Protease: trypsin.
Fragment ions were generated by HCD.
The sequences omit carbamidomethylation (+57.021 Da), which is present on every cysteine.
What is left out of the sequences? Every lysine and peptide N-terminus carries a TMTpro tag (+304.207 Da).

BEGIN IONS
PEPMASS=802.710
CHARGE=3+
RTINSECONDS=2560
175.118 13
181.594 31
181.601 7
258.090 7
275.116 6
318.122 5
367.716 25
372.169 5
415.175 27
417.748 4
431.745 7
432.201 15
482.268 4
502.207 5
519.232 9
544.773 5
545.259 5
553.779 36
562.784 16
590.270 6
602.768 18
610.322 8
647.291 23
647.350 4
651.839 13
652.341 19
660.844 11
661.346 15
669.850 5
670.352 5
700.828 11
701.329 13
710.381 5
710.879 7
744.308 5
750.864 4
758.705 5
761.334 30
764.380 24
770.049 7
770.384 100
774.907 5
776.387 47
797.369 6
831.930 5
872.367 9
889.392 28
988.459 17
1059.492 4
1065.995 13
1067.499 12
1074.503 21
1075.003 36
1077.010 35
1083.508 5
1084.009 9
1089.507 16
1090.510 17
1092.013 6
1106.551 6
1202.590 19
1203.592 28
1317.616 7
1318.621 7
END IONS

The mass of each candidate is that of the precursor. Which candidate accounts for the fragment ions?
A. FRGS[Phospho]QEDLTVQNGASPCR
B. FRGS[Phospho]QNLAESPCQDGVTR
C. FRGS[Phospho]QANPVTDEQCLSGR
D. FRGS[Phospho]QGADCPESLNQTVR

Pick A, FRGS[Phospho]QEDLTVQNGASPCR.

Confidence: almost certain
Ions assigned:
b7-H3PO4²⁺: 553.78
y7: 761.33
y8: 889.39
y3-NH3: 415.18
b4-H3PO4²⁺: 367.72
y6: 647.29
y11: 1202.59
b7²⁺: 602.77
y9: 988.46
b6 iso1: 1090.51
b6: 1089.51
b9-H3PO4²⁺ iso1: 661.35
y3: 432.20
y1: 175.12
b9-H2O²⁺ iso1: 701.33
b9-H2O²⁺: 700.83
b9-H3PO4²⁺: 660.84
y4: 519.23
y8-NH3: 872.37
b8-H3PO4²⁺: 610.32
b10-H3PO4²⁺ iso1: 710.88
parent-H3PO4³⁺: 770.05
b8 iso1: 1318.62
internal-PC: 258.09
b5-H3PO4²⁺: 431.75
b8: 1317.62
y5: 590.27
b7-H3PO4: 1106.55
b6²⁺: 545.26
y4-NH3: 502.21
y7-NH3: 744.31
b10-H3PO4²⁺: 710.38
y7-H2O²⁺: 372.17
y2-NH3: 318.12